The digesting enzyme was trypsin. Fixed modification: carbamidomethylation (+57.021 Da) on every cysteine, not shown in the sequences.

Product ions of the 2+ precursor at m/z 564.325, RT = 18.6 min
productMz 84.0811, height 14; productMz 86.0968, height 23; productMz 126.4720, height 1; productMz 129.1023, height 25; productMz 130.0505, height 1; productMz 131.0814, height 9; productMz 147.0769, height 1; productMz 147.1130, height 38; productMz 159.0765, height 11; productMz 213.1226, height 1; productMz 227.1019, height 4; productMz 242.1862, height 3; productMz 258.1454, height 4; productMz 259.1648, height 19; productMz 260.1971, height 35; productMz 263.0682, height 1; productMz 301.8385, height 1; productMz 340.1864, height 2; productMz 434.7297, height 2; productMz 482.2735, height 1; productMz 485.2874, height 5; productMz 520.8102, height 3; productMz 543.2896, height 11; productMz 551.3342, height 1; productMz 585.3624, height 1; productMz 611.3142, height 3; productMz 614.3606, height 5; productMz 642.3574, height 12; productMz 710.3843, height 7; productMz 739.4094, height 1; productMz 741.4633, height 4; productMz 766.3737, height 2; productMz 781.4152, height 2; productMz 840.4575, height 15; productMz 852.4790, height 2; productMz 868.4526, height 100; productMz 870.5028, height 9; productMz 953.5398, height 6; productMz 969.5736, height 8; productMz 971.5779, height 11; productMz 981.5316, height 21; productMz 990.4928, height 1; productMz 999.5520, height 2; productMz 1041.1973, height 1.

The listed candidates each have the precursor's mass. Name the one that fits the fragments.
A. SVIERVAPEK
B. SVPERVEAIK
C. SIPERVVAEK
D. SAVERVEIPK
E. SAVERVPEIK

Answer: E
In terms of matched b and y ions, the counts are 4 for A, 6 for B, 4 for C, 12 for D and 16 for E.

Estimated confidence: near certain
Fragment assignments:
m/z 84.0811: imm. K-NH3
m/z 86.0968: imm. L/I
m/z 129.1023: y1-H2O
m/z 131.0814: a2
m/z 147.1130: y1
m/z 159.0765: b2
m/z 227.1019: internal PE
m/z 242.1862: y2-H2O
m/z 258.1454: b3
m/z 260.1971: y2
m/z 340.1864: internal PEI
m/z 434.7297: b8++
m/z 482.2735: internal ERVP
m/z 485.2874: y8++
m/z 520.8102: y9++
m/z 543.2896: b5
m/z 585.3624: y5
m/z 614.3606: a6
m/z 642.3574: b6
m/z 739.4094: b7
m/z 741.4633: y6
m/z 840.4575: a8
m/z 868.4526: b8
m/z 870.5028: y7
m/z 953.5398: a9
m/z 969.5736: y8
m/z 981.5316: b9